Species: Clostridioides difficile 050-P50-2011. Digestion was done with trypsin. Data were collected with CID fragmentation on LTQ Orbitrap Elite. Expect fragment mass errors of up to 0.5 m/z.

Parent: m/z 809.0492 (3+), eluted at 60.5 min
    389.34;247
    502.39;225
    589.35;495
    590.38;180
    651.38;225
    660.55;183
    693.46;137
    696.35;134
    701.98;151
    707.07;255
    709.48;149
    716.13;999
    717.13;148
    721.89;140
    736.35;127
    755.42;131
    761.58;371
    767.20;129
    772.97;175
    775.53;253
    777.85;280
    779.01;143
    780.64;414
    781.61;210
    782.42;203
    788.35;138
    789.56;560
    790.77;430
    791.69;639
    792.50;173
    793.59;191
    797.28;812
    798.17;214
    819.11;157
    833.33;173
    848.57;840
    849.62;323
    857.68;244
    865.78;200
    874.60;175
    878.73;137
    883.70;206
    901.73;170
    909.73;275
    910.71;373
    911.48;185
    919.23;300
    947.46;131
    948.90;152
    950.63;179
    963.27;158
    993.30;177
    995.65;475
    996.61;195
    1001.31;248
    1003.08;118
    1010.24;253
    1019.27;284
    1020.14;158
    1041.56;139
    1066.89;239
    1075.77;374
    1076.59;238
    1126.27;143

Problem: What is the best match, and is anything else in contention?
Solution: KVM[Oxidation]SFSNTEM[Oxidation]NEFSTASLITR, probability 99%

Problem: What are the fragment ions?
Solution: 389.34 y3, 502.39 y4, 589.35 y5, 590.38 y5+i, 651.38 b11^2, 660.55 y6, 693.46 y12^2, 696.35 b6, 716.13 b12^2, 761.58 y7, 780.64 b13-H2O^2, 789.56 b13^2, 848.57 y8, 849.62 y8+i, 865.78 y15^2, 874.60 b15-H2O^2, 883.70 b15^2, 919.23 b16^2, 995.65 y9, 996.61 y9+i, 1019.27 b18^2, 1075.77 b19^2, 1126.27 b20^2

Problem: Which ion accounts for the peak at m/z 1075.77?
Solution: m/z 1075.77 is assigned as b19^2, that is, the first 19 residues (KVMSFSNTEMNEFSTASLI), charge 2+.